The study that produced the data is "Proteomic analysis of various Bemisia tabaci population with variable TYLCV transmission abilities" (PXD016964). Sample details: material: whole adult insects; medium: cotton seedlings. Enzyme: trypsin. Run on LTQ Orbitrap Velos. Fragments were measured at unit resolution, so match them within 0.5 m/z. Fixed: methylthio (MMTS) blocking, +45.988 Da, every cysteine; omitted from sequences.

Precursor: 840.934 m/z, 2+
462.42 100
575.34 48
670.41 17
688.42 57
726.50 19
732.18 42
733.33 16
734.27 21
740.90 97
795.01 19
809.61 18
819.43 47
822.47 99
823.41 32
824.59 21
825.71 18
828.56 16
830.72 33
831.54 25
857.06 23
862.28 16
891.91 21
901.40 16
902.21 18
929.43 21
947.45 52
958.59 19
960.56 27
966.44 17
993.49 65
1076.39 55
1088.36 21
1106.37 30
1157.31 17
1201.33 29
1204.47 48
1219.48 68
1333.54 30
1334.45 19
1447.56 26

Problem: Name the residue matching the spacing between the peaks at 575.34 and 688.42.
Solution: The step is 113.08; leucine or isoleucine (L/I) has residue mass 113.08 and matches it.

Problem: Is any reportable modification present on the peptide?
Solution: Nope.

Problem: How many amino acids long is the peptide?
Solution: It contains 14 residues.

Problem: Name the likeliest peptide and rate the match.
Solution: SLFEQEQMLIDLSK, probability 0.90

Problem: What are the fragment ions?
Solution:
* 462.42 = y4
* 740.90 = y12^2
* 1219.48 = b10
* 993.49 = b8
* 688.42 = y6
* 1076.39 = y9
* 947.45 = y8
* 575.34 = y5
* 1204.47 = y10
* 819.43 = y7
* 1333.54 = y11
* 1106.37 = b9
* 1447.56 = b12
* 1088.36 = b9-H2O
* 734.27 = b6
* 929.43 = y8-H2O
* 670.41 = y6-H2O
* 862.28 = b7

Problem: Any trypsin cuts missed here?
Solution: Count: 0.

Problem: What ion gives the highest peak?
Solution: That peak, m/z 462.42, is y4: the last 4 residues (DLSK), charge 1+.